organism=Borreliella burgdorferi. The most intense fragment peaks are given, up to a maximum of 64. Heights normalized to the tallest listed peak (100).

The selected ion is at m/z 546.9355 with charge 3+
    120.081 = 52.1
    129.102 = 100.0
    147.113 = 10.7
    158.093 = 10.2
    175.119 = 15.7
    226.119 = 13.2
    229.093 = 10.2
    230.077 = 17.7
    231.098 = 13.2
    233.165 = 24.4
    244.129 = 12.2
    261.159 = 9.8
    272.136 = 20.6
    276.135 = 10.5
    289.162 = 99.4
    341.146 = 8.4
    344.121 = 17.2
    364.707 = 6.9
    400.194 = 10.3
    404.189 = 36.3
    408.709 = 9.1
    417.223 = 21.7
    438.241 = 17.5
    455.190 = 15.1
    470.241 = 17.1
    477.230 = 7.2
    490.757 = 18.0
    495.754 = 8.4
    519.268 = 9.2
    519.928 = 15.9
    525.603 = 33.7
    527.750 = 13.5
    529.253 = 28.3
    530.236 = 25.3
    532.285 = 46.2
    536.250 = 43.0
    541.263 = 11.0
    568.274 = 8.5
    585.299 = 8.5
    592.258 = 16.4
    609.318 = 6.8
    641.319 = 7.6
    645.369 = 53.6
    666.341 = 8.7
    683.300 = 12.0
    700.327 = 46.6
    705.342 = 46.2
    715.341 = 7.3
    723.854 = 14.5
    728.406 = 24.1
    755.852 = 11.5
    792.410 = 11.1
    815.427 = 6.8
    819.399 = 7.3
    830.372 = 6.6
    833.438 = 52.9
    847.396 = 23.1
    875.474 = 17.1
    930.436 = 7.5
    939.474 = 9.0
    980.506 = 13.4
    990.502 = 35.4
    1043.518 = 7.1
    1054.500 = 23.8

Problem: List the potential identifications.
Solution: KDNNIDFM(ox)LKDNR
Conf.: confident, 99%

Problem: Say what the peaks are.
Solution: 289.162 -> y2 | 645.369 -> y5 | 120.081 -> imm(F) | 700.327 -> b6 | 532.285 -> y4 | 404.189 -> y3 | 990.502 -> y8-CH4SO | 525.603 -> precursor-CH4SO+++ | 728.406 -> y6-CH4SO | 1054.500 -> y8 | 847.396 -> b7 | 272.136 -> y2-NH3 | 230.077 -> int(DN) | 438.241 -> y7-CH4SO++ | 344.121 -> int(DNN) | 470.241 -> y7++ | 875.474 -> y7-CH4SO | 175.119 -> y1 | 455.190 -> b4-NH3 | 723.854 -> y12-CH4SO++ | 527.750 -> y8++ | 226.119 -> b2-H2O | 244.129 -> b2 | 683.300 -> b6-NH3 | 755.852 -> y12++ | 792.410 -> y6 | 541.263 -> precursor-NH3+++ | 229.093 -> int(NN) | 158.093 -> y1-NH3 | 939.474 -> y7 | 568.274 -> b5-NH3 | 585.299 -> b5 | 495.754 -> y8-CH4SO++ | 341.146 -> b3-NH3 | 641.319 -> y10++ | 930.436 -> b8-CH4SO | 819.399 -> a7 | 1043.518 -> b9-CH4SO | 609.318 -> y10-CH4SO++ | 830.372 -> b7-NH3

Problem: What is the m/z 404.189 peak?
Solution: Ion y3 is the peak at m/z 404.189: the last 3 residues (DNR), charge 1+.

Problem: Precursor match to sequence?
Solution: The error is +0.9 ppm relative to the theoretical m/z of 546.9350.

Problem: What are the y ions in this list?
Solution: y1, y2, y3, y4, y5, y6, y7, y8, y10 and y12.